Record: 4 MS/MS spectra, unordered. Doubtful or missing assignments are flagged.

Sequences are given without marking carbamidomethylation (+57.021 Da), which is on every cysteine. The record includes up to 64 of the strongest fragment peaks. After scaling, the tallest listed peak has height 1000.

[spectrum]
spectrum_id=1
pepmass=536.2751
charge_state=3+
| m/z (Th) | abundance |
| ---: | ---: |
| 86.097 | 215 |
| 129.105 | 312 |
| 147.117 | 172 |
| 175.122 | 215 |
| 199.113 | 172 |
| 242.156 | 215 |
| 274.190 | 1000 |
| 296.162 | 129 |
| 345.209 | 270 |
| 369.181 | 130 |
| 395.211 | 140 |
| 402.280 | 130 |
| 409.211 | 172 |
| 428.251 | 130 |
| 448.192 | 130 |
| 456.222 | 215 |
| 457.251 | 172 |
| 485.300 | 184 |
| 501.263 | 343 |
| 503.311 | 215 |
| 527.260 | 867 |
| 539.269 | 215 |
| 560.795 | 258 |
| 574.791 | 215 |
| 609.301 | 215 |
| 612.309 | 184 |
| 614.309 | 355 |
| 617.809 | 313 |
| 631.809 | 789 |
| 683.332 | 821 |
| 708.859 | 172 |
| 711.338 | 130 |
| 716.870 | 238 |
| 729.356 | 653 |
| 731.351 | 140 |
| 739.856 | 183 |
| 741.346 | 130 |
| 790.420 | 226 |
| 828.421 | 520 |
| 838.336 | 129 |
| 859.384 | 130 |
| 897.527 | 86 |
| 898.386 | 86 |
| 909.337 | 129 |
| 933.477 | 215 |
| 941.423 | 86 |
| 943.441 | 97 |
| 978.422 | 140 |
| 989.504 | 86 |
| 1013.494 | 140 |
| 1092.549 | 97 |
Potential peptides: no confident match
Measured neutral mass: 1605.803 Da

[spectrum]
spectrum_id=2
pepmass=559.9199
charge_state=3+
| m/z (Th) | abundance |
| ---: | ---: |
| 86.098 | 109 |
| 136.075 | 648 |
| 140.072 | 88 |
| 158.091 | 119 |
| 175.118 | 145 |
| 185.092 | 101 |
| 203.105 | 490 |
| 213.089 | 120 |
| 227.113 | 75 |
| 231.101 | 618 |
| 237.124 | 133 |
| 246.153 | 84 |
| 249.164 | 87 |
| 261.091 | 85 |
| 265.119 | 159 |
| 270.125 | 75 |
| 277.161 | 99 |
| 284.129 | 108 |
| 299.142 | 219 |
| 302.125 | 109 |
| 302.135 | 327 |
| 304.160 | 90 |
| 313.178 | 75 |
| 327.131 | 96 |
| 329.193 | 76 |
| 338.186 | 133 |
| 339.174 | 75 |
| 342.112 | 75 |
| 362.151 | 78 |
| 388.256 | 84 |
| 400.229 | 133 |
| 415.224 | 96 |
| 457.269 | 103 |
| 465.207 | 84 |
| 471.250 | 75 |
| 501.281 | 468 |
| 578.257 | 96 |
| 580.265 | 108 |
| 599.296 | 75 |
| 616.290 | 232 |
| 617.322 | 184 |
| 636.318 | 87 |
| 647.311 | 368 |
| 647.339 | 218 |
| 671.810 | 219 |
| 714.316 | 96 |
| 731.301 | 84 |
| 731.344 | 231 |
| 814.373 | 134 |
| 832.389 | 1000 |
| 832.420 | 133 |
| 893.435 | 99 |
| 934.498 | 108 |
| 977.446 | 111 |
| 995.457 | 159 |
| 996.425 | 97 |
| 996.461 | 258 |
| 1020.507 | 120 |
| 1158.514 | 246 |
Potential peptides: unknown
Measured neutral mass: 1676.738 Da

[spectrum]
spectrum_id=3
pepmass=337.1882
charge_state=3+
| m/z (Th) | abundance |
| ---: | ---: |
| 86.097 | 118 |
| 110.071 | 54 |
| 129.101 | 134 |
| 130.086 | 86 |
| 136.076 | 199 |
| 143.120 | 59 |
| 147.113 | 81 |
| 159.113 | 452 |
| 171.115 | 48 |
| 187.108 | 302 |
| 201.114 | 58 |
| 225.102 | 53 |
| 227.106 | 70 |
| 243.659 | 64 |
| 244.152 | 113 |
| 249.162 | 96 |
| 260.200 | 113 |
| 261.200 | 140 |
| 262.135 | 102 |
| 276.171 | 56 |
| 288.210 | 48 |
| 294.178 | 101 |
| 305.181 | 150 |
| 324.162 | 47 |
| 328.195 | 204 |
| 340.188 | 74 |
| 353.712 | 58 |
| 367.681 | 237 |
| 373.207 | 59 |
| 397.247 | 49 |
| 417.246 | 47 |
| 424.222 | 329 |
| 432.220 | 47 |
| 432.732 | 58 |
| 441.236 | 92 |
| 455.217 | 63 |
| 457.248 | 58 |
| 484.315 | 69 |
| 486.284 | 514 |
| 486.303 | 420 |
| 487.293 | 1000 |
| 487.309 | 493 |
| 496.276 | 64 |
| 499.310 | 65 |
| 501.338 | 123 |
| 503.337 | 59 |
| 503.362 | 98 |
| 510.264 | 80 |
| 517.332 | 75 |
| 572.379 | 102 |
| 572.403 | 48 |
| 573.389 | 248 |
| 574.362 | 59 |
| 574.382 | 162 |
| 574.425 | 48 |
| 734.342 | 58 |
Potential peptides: not identified
Measured neutral mass: 1008.543 Da

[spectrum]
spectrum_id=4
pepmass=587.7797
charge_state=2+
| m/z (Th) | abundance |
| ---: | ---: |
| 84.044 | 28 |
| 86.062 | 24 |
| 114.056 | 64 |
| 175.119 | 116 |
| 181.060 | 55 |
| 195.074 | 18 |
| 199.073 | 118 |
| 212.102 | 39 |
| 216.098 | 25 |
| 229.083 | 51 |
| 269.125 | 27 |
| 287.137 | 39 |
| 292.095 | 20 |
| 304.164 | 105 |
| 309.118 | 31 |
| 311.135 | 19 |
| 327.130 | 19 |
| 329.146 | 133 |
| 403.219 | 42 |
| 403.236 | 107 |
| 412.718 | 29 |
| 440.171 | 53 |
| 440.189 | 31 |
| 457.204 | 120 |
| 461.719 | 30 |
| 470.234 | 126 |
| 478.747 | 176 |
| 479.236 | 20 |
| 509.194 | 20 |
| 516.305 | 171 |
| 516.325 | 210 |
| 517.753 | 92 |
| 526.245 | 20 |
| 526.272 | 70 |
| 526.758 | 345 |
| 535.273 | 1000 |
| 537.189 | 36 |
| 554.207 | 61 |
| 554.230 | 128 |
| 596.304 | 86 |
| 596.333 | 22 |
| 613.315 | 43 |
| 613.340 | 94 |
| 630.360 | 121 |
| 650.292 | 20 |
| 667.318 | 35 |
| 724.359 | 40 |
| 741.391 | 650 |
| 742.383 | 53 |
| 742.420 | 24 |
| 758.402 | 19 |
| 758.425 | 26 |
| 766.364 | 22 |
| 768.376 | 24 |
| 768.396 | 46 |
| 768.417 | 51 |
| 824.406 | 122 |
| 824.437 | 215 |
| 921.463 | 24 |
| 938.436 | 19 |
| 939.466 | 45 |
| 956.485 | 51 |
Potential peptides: no confident match
Measured neutral mass: 1173.545 Da

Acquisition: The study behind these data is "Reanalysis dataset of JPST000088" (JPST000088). Species of origin: Homo sapiens. Proteolysis was carried out with trypsin. Acquired on TripleTOF 5600.